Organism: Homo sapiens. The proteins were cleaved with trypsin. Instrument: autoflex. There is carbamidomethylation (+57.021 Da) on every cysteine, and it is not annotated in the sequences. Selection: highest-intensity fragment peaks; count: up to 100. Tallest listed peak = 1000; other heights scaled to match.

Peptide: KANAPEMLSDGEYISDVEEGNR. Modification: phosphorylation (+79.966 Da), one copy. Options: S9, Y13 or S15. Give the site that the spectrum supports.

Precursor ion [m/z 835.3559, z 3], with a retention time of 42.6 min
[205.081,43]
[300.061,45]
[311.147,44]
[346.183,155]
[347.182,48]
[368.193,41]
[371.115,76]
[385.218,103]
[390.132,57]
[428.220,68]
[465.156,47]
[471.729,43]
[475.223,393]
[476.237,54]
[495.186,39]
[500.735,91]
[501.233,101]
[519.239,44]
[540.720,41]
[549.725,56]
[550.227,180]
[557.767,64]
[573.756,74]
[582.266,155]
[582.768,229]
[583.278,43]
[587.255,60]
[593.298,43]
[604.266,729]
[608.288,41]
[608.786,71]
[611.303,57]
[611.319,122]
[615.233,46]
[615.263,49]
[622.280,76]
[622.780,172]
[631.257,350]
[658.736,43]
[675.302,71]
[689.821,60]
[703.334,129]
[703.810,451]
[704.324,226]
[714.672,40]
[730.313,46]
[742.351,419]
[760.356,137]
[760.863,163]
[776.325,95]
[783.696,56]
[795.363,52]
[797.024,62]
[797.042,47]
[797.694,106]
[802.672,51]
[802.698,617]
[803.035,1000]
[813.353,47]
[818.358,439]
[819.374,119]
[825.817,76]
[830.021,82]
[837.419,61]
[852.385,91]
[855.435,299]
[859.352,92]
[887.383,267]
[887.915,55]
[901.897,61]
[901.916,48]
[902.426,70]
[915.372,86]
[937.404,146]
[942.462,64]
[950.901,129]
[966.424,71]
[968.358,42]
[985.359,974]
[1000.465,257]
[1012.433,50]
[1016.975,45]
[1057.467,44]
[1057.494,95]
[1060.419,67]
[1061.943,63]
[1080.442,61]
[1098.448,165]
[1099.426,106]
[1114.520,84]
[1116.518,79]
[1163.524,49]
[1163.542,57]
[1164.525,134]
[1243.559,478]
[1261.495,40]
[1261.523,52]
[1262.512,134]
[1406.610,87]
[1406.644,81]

S15 bears the modification, and the peptide is KANAPEMLSDGEYIS[Phospho]DVEEGNR. The assignment to S15 agrees with b13^2+ at 703.810, y8 at 985.359 and y9 at 1098.448, while the assignment to Y13 does not. Modification at S15 explains b13^2+ at 703.810, y8 at 985.359 and b12 at 1243.559; modification at S9 does not.

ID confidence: very strong
Identified fragments: 346.18 y3, 368.19 b4-NH3, 385.22 b4, 428.22 b8^2+, 465.16 int(DGEY), 475.22 y4, 495.19 int(IS[Phospho]DV), 500.74 y9-H3PO4^2+, 501.23 y9-H3PO4^2+ M+1, 540.72 y9-H2O^2+, 549.73 y9^2+, 557.77 b11^2+, 582.27 y10-H3PO4^2+, 593.30 b6-H2O, 604.27 y5, 611.32 b6, 622.28 b12^2+, 631.26 y10^2+, 675.30 y12-H3PO4^2+, 703.33 y6, 703.81 b13^2+, 742.35 b7, 760.36 b14^2+, 760.86 b14^2+ M+1, 776.33 y14-H3PO4^2+, 802.70 prec-H3PO4^3+, 803.04 prec-H3PO4^3+ M+1, 818.36 y7, 837.42 b8-H2O, 852.39 b16-H3PO4^2+, 855.44 b8, 887.38 y8-H3PO4, 901.92 b17-H3PO4^2+, 902.43 b17-H3PO4^2+ M+1, 942.46 b9, 950.90 b17^2+, 966.42 b18-H3PO4^2+, 985.36 y8, 1000.47 y9-H3PO4, 1057.49 b10, 1060.42 y18^2+, 1080.44 y9-H2O, 1098.45 y9, 1114.52 b11, 1163.52 y10-H3PO4, 1243.56 b12, 1261.52 y10, 1406.61 b13